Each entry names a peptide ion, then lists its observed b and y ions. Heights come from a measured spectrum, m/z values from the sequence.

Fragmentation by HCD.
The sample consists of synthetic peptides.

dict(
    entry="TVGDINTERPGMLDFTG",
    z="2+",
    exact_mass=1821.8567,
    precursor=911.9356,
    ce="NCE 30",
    peaks={
    177.087: (35, "y2+"),
    201.123: (100, "b2+"),
    258.145: (20, "b3+"),
    373.172: (57, "b4+"),
    486.256: (11, "b5+"),
    701.346: (11, "b7+"),
    750.362: (13, "b14++"),
    837.381: (41, "y8+"),
    986.490: (51, "b9+"),
    993.482: (31, "y9+"),
    1122.525: (34, "y10+"),
    1223.573: (42, "y11+"),
    1271.605: (15, "b12+"),
    1337.615: (86, "y12+"),
    1384.689: (15, "b13+"),
    1450.699: (29, "y13+"),
    1499.716: (41, "b14+"),
    1622.748: (65, "y15+")
}
)

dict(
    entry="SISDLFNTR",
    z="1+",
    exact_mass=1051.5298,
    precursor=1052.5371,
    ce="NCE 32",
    peaks={
    175.119: (25, "y1+"),
    201.123: (9, "b2+"),
    276.167: (6, "y2+"),
    288.155: (3, "b3+"),
    390.210: (4, "y3+"),
    403.182: (19, "b4+"),
    516.266: (8, "b5+"),
    537.278: (7, "y4+"),
    650.362: (100, "y5+"),
    663.335: (3, "b6+"),
    765.389: (4, "y6+"),
    777.378: (1, "b7+"),
    852.421: (3, "y7+")
}
)

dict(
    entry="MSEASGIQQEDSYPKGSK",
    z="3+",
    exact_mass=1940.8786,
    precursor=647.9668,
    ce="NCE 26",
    peaks={
    147.113: (1, "y1+"),
    219.080: (23, "b2+"),
    291.166: (5, "y3+"),
    348.122: (10, "b3+"),
    383.708: (2, "y7++"),
    419.159: (8, "b4+"),
    419.261: (1, "y4+"),
    441.222: (2, "y8++"),
    505.743: (1, "y9++"),
    506.192: (2, "b5+"),
    516.314: (17, "y5+"),
    563.213: (2, "b6+"),
    569.772: (4, "y10++"),
    633.802: (14, "y11++"),
    676.297: (3, "b7+"),
    679.377: (3, "y6+"),
    690.344: (6, "y12++"),
    718.854: (29, "y13++"),
    762.370: (61, "y14++"),
    766.409: (9, "y7+"),
    797.889: (60, "y15++"),
    804.356: (2, "b8+"),
    862.410: (65, "y16++"),
    881.436: (9, "y8+"),
    905.926: (100, "y17++"),
    1010.479: (7, "y9+"),
    1138.537: (7, "y10+"),
    1266.596: (5, "y11+")
}
)

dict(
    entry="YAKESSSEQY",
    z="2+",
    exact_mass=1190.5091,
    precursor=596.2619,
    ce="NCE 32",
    peaks={
    182.081: (100, "y1+"),
    235.108: (32, "b2+"),
    310.140: (27, "y2+"),
    363.203: (7, "b3+"),
    441.696: (21, "b8++"),
    492.245: (23, "b4+"),
    505.725: (6, "b9++"),
    579.277: (22, "b5+"),
    666.309: (22, "b6+"),
    753.341: (44, "b7+"),
    882.384: (68, "b8+"),
    957.416: (32, "y8+"),
    1010.443: (31, "b9+"),
    1028.453: (15, "y9+")
}
)

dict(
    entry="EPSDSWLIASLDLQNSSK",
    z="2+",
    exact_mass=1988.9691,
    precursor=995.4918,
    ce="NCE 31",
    peaks={
    147.113: (3, "y1+"),
    227.103: (1, "b2+"),
    234.145: (7, "y2+"),
    314.135: (1, "b3+"),
    321.177: (11, "y3+"),
    429.162: (3, "b4+"),
    435.220: (27, "y4+"),
    516.194: (5, "b5+"),
    563.278: (20, "y5+"),
    676.362: (29, "y6+"),
    702.273: (10, "b6+"),
    791.389: (26, "y7+"),
    815.357: (15, "b7+"),
    904.473: (18, "y8+"),
    928.441: (6, "b8+"),
    991.505: (52, "y9+"),
    999.478: (1, "b9+"),
    1062.543: (100, "y10+"),
    1175.627: (64, "y11+"),
    1288.711: (29, "y12+"),
    1474.790: (4, "y13+")
}
)